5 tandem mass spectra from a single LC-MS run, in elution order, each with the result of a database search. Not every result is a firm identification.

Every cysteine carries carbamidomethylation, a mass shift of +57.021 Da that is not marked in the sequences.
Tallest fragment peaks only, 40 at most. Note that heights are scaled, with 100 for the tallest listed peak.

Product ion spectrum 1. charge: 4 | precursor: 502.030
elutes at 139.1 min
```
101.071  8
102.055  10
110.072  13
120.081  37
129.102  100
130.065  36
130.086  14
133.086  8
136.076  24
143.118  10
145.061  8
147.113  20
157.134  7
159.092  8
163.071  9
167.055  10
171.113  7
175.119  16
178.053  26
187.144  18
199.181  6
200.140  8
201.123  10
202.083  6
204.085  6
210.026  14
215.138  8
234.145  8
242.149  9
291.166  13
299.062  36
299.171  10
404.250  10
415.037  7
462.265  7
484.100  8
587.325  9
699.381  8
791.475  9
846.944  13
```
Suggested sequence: LAKYN[Deamidated]QLLRIEEELGSK (prob. 65%); else LAKYNQ[Deamidated]LLRIEEELGSK (prob. 25%)
These differ only in where the modification sits.
Protein match: Alpha-enolase (ENO1, P06733) | Observed mass: 2004.091 Da
Explained peaks (best match):
  101.07 immonium Q
  102.06 immonium E
  129.10 y1-H2O
  130.09 y1-NH3
  136.08 immonium Y
  147.11 y1
  157.13 a2
  234.15 y2
  291.17 y3
  404.25 y4
  587.33 y10++
  699.38 y12-NH3++
  846.94 y14++

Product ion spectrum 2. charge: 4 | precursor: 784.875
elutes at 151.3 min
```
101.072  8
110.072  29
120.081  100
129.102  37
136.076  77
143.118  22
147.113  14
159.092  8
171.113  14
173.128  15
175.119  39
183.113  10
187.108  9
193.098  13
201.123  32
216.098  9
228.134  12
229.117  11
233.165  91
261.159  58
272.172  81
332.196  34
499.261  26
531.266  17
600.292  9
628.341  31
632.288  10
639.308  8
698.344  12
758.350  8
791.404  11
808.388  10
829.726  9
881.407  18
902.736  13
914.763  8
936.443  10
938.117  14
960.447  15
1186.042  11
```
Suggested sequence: FIAVGYVDDTQFVRFDSDAASQRM[Oxidation]EPR (prob. 90%)
Share of listed intensity explained: 64% | Protein match: HLA class I histocompatibility antigen, A alpha chain (HLA-A, P04439) | Observed mass: 3135.471 Da
Explained peaks:
  101.07 immonium Q
  120.08 immonium F
  136.08 immonium Y
  143.12 int. AV-CO
  171.11 int. AV
  175.12 y1
  216.10 int. SQ
  228.13 int. AVG
  233.17 a2
  261.16 b2
  272.17 y2
  332.20 b3
  499.26 y9-CH4SO++
  531.27 y9++
  600.29 y11-CH4SO++
  632.29 y11++
  902.74 y23+++

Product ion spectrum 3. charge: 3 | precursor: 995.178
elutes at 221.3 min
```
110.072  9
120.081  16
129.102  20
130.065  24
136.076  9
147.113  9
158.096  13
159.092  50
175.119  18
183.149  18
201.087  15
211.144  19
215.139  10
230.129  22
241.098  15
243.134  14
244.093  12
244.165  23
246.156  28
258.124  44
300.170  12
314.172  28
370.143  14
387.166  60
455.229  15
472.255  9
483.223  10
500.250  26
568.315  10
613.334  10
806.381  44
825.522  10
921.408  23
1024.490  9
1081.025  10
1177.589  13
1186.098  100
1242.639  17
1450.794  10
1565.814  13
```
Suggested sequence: WAELLPLLQQCQVVRLDDCGLTEAR (prob. 90%)
Share of listed intensity explained: 71% | Protein match: Ribonuclease inhibitor (RNH1, P13489) | Observed mass: 2982.512 Da
Explained peaks:
  159.09 immonium W
  175.12 y1
  183.15 int. LP-CO
  201.09 int. AE
  211.14 int. LP
  215.14 int. LT
  230.13 a2
  243.13 int. EL
  246.16 y2
  258.12 b2
  314.17 int. AEL
  387.17 b3
  472.26 a4
  500.25 b4
  613.33 b5
  806.38 y7
  921.41 y8
  1024.49 y17++
  1081.03 y18++
  1177.59 y20-NH3++
  1186.10 y20++
  1242.64 y21++

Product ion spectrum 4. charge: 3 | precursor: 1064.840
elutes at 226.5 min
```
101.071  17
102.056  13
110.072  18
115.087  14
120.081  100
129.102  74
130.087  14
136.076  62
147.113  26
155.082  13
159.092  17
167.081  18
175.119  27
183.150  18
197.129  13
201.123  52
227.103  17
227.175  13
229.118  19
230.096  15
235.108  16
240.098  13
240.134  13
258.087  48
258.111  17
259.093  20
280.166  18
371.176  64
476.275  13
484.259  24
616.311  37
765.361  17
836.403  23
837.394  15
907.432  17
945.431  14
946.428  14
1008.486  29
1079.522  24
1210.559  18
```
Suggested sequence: DIKEKLCYVALDFEQ[Deamidated]EMATVASSSSLEK (prob. 30%); else DIKEKLCYVALDFEQEMATVASSSSLEK at M+1 (prob. 30%); else QELPFMATENIIMAMVKAGGSRQDCHEK at M+1 (prob. 10%)
Observed mass: 3191.498 Da
Explained peaks (best match):
  102.06 immonium E
  120.08 immonium F
  129.10 y1-H2O
  130.09 y1-NH3
  136.08 immonium Y
  147.11 y1
  201.12 a2
  229.12 b2
  476.28 y4

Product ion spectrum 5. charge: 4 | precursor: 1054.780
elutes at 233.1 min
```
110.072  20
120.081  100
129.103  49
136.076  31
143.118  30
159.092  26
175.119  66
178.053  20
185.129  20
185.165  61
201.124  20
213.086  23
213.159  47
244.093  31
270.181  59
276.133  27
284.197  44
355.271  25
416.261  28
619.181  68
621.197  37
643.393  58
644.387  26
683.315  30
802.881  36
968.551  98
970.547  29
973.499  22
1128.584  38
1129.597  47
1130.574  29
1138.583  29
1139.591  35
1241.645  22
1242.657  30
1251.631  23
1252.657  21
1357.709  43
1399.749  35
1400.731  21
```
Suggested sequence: VLGILAMIDEGETDWKVIAINVDDPDAANYNDINDVKR at M+1 (prob. 60%)
Observed mass: 4215.091 Da (M+1 peak)
Explained peaks:
  136.08 immonium Y
  159.09 immonium W
  175.12 y1
  185.17 a2
  213.16 b2
  270.18 b3
  284.20 int. LGI
  683.32 y18+++
  802.88 y14++
  973.50 y8
  1241.65 b12
  1242.66 b12 13C

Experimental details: The biological material was derived from Homo sapiens. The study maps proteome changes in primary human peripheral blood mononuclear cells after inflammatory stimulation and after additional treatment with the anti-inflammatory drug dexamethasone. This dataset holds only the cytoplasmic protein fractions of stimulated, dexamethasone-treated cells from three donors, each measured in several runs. Recorded for this sample: material: peripheral blood mononuclear cells; treatment: inflammatory stimulation plus dexamethasone; extract: cytoplasmic proteins. Proteins were digested with trypsin. Frag. method: HCD.